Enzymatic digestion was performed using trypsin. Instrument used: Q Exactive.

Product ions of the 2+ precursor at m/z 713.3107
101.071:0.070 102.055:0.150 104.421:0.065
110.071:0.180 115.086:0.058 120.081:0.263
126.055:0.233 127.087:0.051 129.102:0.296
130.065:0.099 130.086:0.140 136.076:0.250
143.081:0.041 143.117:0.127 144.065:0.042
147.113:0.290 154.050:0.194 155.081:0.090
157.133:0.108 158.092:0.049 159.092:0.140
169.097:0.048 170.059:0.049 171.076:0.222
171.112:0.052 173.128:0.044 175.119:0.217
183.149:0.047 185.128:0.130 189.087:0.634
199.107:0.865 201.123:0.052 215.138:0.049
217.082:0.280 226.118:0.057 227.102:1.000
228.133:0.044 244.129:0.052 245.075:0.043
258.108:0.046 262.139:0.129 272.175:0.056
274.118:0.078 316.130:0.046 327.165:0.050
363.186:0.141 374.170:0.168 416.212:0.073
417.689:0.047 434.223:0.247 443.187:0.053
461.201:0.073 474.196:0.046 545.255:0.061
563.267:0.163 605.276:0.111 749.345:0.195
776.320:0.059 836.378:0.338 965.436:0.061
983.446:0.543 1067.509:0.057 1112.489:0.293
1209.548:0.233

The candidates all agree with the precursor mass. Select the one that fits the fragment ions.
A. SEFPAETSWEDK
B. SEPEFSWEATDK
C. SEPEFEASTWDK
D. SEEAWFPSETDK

B fits best. How many b and y ions match? 7 for A, 12 for B, 8 for C and 6 for D.

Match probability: 99%
Fragment matches: immonium E at 102.055 | immonium F at 120.081 | y1-H2O+ at 129.102 | y1-NH3+ at 130.086 | y1+ at 147.113 | immonium W at 159.092 | a2+ at 189.087 | int(EP-CO) at 199.107 | b2+ at 217.082 | int(EP) at 227.102 | y2-H2O+ at 244.129 | y2+ at 262.139 | int(SW) at 274.118 | int(WE) at 316.130 | y3+ at 363.186 | int(PEF) at 374.170 | y4-H2O+ at 416.212 | y4+ at 434.223 | int(PEFS) at 461.201 | int(SWEA) at 474.196 | y5-H2O+ at 545.255 | y5+ at 563.267 | y10++ at 605.276 | y6+ at 749.345 | int(PEFSWE) at 776.320 | y7+ at 836.378 | y8-H2O+ at 965.436 | y8+ at 983.446 | y9+ at 1112.489 | y10+ at 1209.548